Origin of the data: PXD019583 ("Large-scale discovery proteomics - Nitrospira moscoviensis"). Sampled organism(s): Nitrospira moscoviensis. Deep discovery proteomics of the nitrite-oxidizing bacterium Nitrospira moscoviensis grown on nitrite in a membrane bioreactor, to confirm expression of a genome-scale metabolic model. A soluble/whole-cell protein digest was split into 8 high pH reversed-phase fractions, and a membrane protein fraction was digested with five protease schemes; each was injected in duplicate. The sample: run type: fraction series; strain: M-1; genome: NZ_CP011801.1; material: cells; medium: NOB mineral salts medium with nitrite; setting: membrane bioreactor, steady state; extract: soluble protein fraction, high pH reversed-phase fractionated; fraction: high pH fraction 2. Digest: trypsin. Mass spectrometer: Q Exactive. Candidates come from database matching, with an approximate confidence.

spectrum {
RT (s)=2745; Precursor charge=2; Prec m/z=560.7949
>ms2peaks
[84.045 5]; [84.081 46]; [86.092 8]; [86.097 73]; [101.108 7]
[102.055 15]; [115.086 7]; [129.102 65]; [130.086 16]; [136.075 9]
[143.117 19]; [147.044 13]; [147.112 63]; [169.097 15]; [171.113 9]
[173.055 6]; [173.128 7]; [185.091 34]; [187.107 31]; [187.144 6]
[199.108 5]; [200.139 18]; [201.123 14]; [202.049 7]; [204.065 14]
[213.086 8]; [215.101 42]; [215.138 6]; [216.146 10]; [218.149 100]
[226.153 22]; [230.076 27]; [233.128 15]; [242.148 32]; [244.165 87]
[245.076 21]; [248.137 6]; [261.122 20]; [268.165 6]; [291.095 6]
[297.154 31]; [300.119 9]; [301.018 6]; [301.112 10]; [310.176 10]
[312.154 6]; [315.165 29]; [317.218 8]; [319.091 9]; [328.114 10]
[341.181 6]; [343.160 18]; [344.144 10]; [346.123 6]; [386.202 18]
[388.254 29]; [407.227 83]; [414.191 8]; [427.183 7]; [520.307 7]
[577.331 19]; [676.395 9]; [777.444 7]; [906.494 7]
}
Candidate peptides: {"VDETVGLPYK": "99%"}
Modified residues: none
Elemental formula: C51H81N11O17
Intensity explained: 43%
Cleavages seen: 8 of 9
Protein: Putative Ferredoxin-NADP(+) reductase (NITMOv2_2087, A0A0K2GCC5)
Protein positions: 305-314
Organism: Nitrospira moscoviensis
Precursor neutral mass: 1119.575 Da
Residues whose order the peaks leave open: V1-D2
Peak labels: 407.23 is y3 | 86.10 is imm(L/I) | 129.10 is y1-H2O | 147.11 is y1 | 84.08 is imm(K-NH3) | 215.10 is b2 | 187.11 is a2 | 577.33 is y5 | 130.09 is y1-NH3 | 102.06 is imm(E) | 310.18 is y2 | 344.14 is b3 | 328.11 is internal-DET-H2O | 136.08 is imm(Y) | 676.40 is y6 | 906.49 is y8 | 777.44 is y7 | 101.11 is imm(K) | 427.18 is b4-H2O | 520.31 is y4 | 346.12 is internal-DET | 268.17 is internal-GLP | 84.05 is imm(E-H2O)